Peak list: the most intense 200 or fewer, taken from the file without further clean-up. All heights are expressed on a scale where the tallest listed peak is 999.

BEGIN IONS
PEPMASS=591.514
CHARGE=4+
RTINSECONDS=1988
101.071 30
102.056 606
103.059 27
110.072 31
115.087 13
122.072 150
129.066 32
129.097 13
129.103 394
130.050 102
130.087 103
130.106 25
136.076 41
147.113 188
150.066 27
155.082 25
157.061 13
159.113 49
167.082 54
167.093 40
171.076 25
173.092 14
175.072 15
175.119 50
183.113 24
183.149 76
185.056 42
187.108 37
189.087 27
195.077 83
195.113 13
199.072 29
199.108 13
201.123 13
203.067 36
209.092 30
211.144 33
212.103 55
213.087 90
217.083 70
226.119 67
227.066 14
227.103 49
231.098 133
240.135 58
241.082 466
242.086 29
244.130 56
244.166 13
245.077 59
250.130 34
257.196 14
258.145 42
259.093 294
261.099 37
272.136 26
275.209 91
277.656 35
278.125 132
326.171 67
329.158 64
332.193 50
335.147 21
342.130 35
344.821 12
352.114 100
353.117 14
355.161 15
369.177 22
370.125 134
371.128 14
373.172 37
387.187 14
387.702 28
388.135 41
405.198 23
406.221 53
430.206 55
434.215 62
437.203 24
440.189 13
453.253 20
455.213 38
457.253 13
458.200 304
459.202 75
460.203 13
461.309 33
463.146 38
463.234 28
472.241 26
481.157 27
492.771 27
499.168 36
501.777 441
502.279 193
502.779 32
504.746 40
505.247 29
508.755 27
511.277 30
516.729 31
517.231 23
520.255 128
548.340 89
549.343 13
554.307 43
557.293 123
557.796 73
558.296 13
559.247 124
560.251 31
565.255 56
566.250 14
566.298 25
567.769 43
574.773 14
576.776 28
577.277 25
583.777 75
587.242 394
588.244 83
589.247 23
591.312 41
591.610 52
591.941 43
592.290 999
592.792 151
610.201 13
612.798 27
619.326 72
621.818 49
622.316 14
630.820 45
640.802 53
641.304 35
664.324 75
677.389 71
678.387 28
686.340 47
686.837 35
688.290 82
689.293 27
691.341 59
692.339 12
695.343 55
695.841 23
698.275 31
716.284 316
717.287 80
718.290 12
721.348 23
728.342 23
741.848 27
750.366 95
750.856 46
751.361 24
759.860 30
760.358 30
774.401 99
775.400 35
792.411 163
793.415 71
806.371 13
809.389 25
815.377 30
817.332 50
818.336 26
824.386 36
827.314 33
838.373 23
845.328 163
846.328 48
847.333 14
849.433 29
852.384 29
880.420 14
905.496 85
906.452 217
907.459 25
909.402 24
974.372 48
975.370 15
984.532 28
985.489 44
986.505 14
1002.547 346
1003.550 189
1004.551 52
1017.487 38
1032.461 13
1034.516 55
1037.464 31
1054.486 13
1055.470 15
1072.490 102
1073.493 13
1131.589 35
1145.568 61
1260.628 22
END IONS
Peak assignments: {"147.113": "y1+ +K", "275.209": "y2+ +K", "461.309": "y4+ +SV", "548.340": "y5+ +S", "677.389": "y6+ +E", "792.411": "y7+ +D", "905.496": "y8+ +L", "453.253": "y8++", "1002.547": "y9+ +P", "501.777": "y9++", "1131.589": "y10+ +E", "566.298": "y10++", "1260.628": "y11+ +E", "630.820": "y11++", "695.343": "y12++ +E", "759.860": "y13++ +E", "824.386": "y14++ +E", "272.136": "b2+ +RD", "329.158": "b3+ +G", "458.200": "b4+ +E", "587.242": "b5+ +E", "716.284": "b6+ +E", "845.328": "b7+ +E", "974.372": "b8+ +E", "129.103": "y1-H2O+", "130.087": "y1-NH3+", "257.196": "y2-H2O+", "774.401": "y7-H2O+", "387.702": "y7-H2O++", "984.532": "y9-H2O+", "492.771": "y9-H2O++", "557.293": "y10-H2O++", "621.818": "y11-H2O++", "686.340": "y12-H2O++", "750.856": "y13-H2O++", "815.377": "y14-H2O++", "440.189": "b4-H2O+", "698.275": "b6-H2O+", "827.314": "b7-H2O+", "430.206": "a4+", "559.247": "a5+", "688.290": "a6+", "817.332": "a7+", "326.171": "PLD internal", "370.125": "EEE-H2O internal", "388.135": "EEE internal", "455.213": "EPLD internal", "102.056": "imm(E)", "103.059": "imm(E) 13C", "130.106": "y1-H2O+ 13C", "371.128": "EEE-H2O internal 13C", "459.202": "b4+ 13C", "460.203": "b4+ 13C2", "502.279": "y9++ 13C", "502.779": "y9++ 13C2", "549.343": "y5+ 13C", "557.796": "y10-H2O++ 13C", "558.296": "y10-H2O++ 13C2", "560.251": "a5+ 13C", "588.244": "b5+ 13C", "589.247": "b5+ 13C2", "622.316": "y11-H2O++ 13C", "678.387": "y6+ 13C", "686.837": "y12-H2O++ 13C", "689.293": "a6+ 13C", "695.841": "y12++ 13C", "717.287": "b6+ 13C", "718.290": "b6+ 13C2", "751.361": "y13-H2O++ 13C", "760.358": "y13++ 13C", "775.400": "y7-H2O+ 13C", "793.415": "y7+ 13C", "818.336": "a7+ 13C", "846.328": "b7+ 13C", "847.333": "b7+ 13C2", "975.370": "b8+ 13C", "1003.550": "y9+ 13C", "1004.551": "y9+ 13C2"}
First choice: RDGEEEEEEEEPLDESSVKK
Match probability: 0.99
PTMs: none | Molecular formula: C95H151N25O45 | Explained intensity: 50% | Bond coverage: 17 of 19 | Organism: Homo sapiens | Neutral mass: 2362.027 Da

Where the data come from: Sample source (organism): Homo sapiens. Recorded for this sample: material: bladder tissue; method: LC-MS/MS, Q Exactive HF. Fragmentation technique: HCD.